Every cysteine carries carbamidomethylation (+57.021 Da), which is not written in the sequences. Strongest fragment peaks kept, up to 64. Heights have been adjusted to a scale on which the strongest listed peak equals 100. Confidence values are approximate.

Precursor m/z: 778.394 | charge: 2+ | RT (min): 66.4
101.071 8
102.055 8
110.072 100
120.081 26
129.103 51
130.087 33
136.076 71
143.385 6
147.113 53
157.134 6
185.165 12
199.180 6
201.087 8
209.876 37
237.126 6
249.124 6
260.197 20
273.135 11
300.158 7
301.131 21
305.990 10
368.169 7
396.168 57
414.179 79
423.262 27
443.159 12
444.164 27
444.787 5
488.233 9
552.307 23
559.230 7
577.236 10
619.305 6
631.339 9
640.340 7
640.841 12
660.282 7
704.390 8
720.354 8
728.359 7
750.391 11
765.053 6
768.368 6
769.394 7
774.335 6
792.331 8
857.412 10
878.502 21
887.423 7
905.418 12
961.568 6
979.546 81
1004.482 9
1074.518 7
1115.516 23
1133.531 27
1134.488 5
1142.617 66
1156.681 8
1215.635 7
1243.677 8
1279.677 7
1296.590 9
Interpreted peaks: 147.113 y1 +K | 260.197 y2 +I | 423.262 y3 +Y | 552.307 y4 +E | 878.502 y8 | 979.546 y9 +T | 1142.617 y10 +Y | 1279.677 y11 +H | 640.340 y11(2+) | 414.179 b3 +EFH | 577.236 b4 +Y | 792.331 b7 +TGG | 905.418 b8 +L | 1004.482 b9 +V | 1133.531 b10 +E | 1296.590 b11 +Y | 129.103 y1-H2O | 130.087 y1-NH3 | 631.339 y11-H2O(2+) | 396.168 b3-H2O | 559.230 b4-H2O | 660.282 b5-H2O | 774.335 b7-H2O | 1115.516 b10-H2O | 102.055 a1 | 249.124 a2 | 769.394 precursor-H2O(2+) | 273.135 HY-CO internal | 301.131 HY internal | 110.072 Imm-H | 120.081 Imm-F | 136.076 Imm-Y
Proposed peptide: EFHYTGGLVEYIK
Estimated probability: 0.99
Theoretical neutral mass: 1554.7718 Da | Bond coverage: 10 of 12 | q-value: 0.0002 | Protein: DNA gyrase subunit B (gyrB, Q18C89) | Position in protein: 215-227 | Protein's organism: Clostridioides difficile | Neutral mass: 1554.773 Da

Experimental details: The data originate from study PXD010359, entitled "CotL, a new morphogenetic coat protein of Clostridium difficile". The origin of the sample is Clostridioides difficile 630. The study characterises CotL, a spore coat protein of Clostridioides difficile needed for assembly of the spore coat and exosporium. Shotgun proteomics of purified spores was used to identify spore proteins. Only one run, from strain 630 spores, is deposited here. The proteins underwent trypsin digestion. Spectra were acquired by HCD fragmentation; the instrument was Q Exactive HF.